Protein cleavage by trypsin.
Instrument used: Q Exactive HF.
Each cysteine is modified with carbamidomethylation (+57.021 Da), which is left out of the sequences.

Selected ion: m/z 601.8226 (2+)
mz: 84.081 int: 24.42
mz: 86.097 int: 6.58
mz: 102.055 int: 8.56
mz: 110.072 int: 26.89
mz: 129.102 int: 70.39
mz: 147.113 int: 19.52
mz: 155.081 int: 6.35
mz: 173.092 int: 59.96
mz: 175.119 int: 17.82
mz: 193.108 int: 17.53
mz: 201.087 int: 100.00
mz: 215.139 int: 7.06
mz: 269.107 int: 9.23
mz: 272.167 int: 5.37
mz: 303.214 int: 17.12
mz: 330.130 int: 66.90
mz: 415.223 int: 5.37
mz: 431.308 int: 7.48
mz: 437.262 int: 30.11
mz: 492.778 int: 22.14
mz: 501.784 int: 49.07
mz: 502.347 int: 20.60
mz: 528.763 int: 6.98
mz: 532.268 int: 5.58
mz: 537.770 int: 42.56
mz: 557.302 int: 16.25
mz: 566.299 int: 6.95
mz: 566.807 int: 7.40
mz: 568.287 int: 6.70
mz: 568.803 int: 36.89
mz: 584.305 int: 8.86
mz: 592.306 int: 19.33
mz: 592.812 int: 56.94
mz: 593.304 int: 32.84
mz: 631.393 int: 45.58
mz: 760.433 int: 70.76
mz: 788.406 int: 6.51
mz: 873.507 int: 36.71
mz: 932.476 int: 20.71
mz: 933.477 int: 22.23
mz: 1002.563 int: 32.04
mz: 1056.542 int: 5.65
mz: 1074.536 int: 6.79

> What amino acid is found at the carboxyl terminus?
That is lysine (K).

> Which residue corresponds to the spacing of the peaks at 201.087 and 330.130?
gap=129.043; residue=glutamate (E); residue mass=129.043

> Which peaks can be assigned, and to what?
- 147.113: y1
- 303.214: y2
- 431.308: y3
- 502.347: y4
- 631.393: y5
- 760.433: y6
- 873.507: y7
- 437.262: y7^2
- 1002.563: y8
- 501.784: y8^2
- 566.299: y9^2
- 201.087: b2
- 330.130: b3
- 1056.542: b9
- 528.763: b9^2
- 129.102: y1-H2O
- 492.778: y8-H2O^2
- 557.302: y9-H2O^2
- 173.092: a2
- 592.812: precursor-H2O^2
- 593.304: precursor-NH3^2
- 84.081: immonium K-NH3
- 86.097: immonium L/I
- 102.055: immonium E

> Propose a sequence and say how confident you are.
AEELEEAKRK
ID confidence: 0.99

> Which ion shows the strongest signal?
The peak at m/z 201.087 is the ion b2, which here means the first 2 residues (AE), charge 1+.